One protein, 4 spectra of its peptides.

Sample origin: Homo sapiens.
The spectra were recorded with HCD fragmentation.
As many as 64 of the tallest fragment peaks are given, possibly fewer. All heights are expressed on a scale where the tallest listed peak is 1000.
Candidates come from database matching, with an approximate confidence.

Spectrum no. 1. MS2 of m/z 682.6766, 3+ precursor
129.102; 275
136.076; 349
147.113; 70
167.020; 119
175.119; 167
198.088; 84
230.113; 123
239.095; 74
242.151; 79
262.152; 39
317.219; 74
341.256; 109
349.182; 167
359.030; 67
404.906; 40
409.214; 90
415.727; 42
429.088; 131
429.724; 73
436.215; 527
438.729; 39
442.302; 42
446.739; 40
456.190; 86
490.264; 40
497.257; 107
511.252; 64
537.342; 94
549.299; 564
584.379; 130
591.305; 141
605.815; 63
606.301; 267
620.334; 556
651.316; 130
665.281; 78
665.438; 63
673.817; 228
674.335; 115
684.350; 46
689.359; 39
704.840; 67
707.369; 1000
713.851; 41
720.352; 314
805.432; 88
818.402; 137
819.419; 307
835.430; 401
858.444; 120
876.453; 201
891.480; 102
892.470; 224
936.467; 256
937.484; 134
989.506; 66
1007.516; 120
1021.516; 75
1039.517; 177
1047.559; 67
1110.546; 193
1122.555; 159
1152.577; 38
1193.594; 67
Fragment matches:
707.369	y7
549.299	y5
620.334	y6
436.215	y4
835.430	y8
136.076	imm(Y)
606.301	b11 2+
936.467	y9
876.453	b8
1110.546	b10
1039.517	b9
175.119	y1
349.182	y3
818.402	y8-NH3
230.113	TQ internal
1007.516	y10
858.444	b8-H2O
341.256	b3
409.214	y8-H2O 2+
1021.516	b9-H2O
429.724	b8-H2O 2+
1193.594	b11-H2O
704.840	b13-H2O 2+
989.506	y10-H2O
511.252	b9-H2O 2+
442.302	b4
713.851	b13 2+
438.729	b8 2+
689.359	y7-H2O
262.152	y2
1152.577	y11-H2O
Likeliest peptide: KLVTEM[Oxidation]GTYATQSALSSSR [99%]

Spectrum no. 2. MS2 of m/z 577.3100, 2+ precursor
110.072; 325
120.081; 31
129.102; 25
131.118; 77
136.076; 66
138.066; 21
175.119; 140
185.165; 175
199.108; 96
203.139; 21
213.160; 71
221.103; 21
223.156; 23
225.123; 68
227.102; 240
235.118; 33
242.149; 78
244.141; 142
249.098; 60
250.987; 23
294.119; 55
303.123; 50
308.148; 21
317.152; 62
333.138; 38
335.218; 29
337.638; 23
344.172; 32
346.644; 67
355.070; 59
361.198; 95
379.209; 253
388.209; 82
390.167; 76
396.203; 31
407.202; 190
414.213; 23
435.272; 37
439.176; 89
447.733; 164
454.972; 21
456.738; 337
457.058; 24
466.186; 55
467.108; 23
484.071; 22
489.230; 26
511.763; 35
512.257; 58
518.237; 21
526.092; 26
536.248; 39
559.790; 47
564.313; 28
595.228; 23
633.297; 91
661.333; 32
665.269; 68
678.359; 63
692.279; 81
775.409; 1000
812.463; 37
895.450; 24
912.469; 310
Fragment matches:
775.409	y6
456.738	y7 2+
110.072	imm(H)
912.469	y7
379.209	b3
447.733	y7-H2O 2+
175.119	y1
361.198	b3-H2O
388.209	y6 2+
242.149	b2
225.123	b2-NH3
678.359	y5
512.257	y8-NH3 2+
435.272	y3
511.763	y8-H2O 2+
235.118	HP internal
661.333	y5-NH3
120.081	imm(F)
564.313	y4
895.450	y7-NH3
Likeliest peptide: LQHPNEFIR [99%]

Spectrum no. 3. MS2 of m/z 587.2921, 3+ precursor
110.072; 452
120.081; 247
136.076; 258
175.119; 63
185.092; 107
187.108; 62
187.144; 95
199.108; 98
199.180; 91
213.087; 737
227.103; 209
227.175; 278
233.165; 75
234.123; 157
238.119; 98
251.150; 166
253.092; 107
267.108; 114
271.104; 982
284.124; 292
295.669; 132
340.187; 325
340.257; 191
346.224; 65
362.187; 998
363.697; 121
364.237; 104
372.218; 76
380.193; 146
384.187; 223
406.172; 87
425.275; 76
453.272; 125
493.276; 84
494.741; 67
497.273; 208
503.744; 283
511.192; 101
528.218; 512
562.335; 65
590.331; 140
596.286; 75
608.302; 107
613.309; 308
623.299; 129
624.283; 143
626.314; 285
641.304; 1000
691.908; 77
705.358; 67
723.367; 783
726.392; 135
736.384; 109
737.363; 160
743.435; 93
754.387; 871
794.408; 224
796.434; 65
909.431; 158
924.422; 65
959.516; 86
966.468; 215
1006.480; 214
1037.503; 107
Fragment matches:
641.304	b5
362.187	y6 2+
271.104	y2
754.387	b6
723.367	y6
213.087	PD internal
528.218	b4
110.072	imm(H)
340.187	PEL internal
613.309	a5
284.124	PDA internal
626.314	y5
503.744	y9 2+
227.175	LI internal
120.081	imm(F)
794.408	y7
384.187	y3
966.468	b8
1006.480	y9
227.103	PE internal
497.273	y4
251.150	HL internal
737.363	b6-NH3
909.431	y8
234.123	a2
380.193	EHL internal
624.283	b5-NH3
590.331	PELIH internal
726.392	a6
623.299	b5-H2O
453.272	PELI internal
267.108	EH internal
736.384	b6-H2O
1037.503	b9
253.092	y2-H2O
185.092	PD-CO internal
608.302	y5-H2O
364.237	HLI internal
511.192	b4-NH3
199.108	PE-CO internal
199.180	LI-CO internal
493.276	EHLI internal
705.358	y6-H2O
494.741	y9-H2O 2+
Likeliest peptide: NFEHLIPDAPELIHD [99%]

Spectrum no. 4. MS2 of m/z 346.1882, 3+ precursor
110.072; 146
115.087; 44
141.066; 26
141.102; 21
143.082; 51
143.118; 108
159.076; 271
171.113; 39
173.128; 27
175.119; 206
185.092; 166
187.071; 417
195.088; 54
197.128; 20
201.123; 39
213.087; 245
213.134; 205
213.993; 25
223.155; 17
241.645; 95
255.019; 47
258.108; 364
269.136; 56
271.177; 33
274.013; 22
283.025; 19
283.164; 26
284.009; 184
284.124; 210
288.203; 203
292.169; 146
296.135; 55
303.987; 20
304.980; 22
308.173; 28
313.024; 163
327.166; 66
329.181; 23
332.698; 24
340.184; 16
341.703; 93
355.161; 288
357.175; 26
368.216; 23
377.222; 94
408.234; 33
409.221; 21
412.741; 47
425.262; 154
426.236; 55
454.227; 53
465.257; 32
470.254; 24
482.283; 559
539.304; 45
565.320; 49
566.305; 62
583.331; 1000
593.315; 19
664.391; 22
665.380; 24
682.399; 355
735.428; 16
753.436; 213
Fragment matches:
583.331	y5
482.283	y4
187.071	DA internal
258.108	DAA internal
682.399	y6
355.161	b4
159.076	TG internal
213.087	b2
753.436	y7
284.124	b3
175.119	y1
213.134	y3 2+
288.203	y2
185.092	a2
425.262	y3
110.072	imm(H)
292.169	y5 2+
143.118	AV-CO internal
241.645	y4 2+
377.222	y7 2+
341.703	y6 2+
327.166	a4
566.305	y5-NH3
426.236	a5
296.135	TGH internal
195.088	GH internal
454.227	b5
143.082	AA internal
565.320	y5-H2O
412.741	y8 2+
115.087	AA-CO internal
171.113	AV internal
201.123	VT internal
271.177	y2-NH3
408.234	y3-NH3
465.257	y4-NH3
308.173	GHI internal
173.128	VT-CO internal
357.175	DAAV internal
283.164	y5-H2O 2+
141.066	TG-H2O internal
332.698	y6-H2O 2+
470.254	y9 2+
329.181	AVTG internal
368.216	y7-H2O 2+
664.391	y6-H2O
409.221	TGHI internal
735.428	y7-H2O
340.184	p-H2O 3+
Likeliest peptide: PDAAVTGHIR [99%]

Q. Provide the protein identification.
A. Coatomer subunit beta (COPB1, P53618).

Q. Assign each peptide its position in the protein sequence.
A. LQHPNEFIR (109-117), NFEHLIPDAPELIHD (165-179), KLVTEMGTYATQSALSSSR (513-531), PDAAVTGHIR (919-928).

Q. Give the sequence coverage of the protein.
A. 6% of the protein: 53 of 953 residues.